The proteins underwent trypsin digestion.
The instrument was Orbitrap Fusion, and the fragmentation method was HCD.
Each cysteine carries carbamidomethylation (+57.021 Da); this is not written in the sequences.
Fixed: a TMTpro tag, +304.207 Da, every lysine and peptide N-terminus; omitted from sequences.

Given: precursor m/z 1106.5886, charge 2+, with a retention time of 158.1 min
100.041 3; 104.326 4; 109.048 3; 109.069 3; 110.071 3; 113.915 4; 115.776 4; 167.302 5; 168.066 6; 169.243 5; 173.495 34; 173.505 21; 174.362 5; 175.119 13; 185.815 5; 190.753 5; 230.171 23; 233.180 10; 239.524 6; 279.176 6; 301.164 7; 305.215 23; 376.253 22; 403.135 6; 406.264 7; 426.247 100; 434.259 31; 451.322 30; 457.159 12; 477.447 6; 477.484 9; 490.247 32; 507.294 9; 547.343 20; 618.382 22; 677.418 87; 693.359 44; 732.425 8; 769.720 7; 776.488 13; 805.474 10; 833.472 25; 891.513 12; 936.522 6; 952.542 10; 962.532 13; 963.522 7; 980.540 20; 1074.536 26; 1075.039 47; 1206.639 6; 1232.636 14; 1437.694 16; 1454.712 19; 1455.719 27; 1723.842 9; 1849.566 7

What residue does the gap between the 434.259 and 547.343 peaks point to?
Measured gap 113.084 versus residue mass 113.084: a match to leucine or isoleucine (L/I).

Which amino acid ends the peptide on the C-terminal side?
Lysine, i.e. K.

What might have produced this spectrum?
ELAGGTFPEDDVPEK, probability 0.99

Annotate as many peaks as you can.
305.215 (cleaved tag); 406.264 (a1); 434.259 (b1); 451.322 (y1); 457.159 (int. PEDD); 547.343 (b2); 618.382 (b3); 677.418 (y3); 732.425 (b5); 776.488 (y4); 805.474 (a6); 833.472 (b6); 891.513 (y5); 952.542 (a7); 962.532 (b7-H2O); 980.540 (b7); 1206.639 (b9); 1232.636 (y8)